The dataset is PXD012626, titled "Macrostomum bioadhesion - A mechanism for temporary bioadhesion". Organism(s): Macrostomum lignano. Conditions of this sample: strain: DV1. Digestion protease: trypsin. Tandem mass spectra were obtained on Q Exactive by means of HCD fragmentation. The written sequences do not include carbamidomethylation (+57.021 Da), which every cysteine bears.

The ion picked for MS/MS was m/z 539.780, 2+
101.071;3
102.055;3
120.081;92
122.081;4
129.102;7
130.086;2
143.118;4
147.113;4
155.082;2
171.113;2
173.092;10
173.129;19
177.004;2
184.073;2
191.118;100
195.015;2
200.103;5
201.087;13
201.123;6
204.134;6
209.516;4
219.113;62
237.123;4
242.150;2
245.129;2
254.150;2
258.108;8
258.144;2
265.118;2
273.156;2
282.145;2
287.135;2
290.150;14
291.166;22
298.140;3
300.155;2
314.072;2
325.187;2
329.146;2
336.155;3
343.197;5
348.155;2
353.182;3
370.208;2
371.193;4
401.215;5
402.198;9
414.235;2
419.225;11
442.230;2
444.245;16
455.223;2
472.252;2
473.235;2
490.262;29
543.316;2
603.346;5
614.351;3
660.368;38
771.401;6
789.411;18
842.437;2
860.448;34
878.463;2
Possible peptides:
1) AFAEGIAQSGK (near certain, 99%)
PTMs: none
Molecular formula: C47H75N13O16
Calculated monoisotopic mass: 1077.5455 Da
Backbone bonds with an ion: 9 of 10
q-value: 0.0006
Precursor neutral mass: 1077.545 Da
Fragment assignments: y1 +K 147.113; y2 +G 204.134; y3 +S 291.166; y4 +Q 419.225; y5 +A 490.262; y6 +I 603.346; y7 +G 660.368; y8 +E 789.411; y9 +A 860.448; b2 +AF 219.113; b3 +A 290.150; y1-H2O 129.102; y1-NH3 130.086; y3-H2O 273.156; y4-H2O 401.215; y4-NH3 402.198; y5-H2O 472.252; y5-NH3 473.235; y5-NH3^2+ 237.123; y8-H2O 771.401; y9-H2O 842.437; a2 191.118; int. GI-CO 143.118; int. GI 171.113; int. AE-CO 173.092; int. AQ 200.103; int. AE 201.087; int. GIA 242.150; int. AEG 258.108; int. EGI-H2O 282.145; int. AQS 287.135; int. EGI 300.155; int. FAE 348.155; int. GIAQ 370.208; int. AEGI 371.193; Q immonium 101.071; E immonium 102.055; F immonium 120.081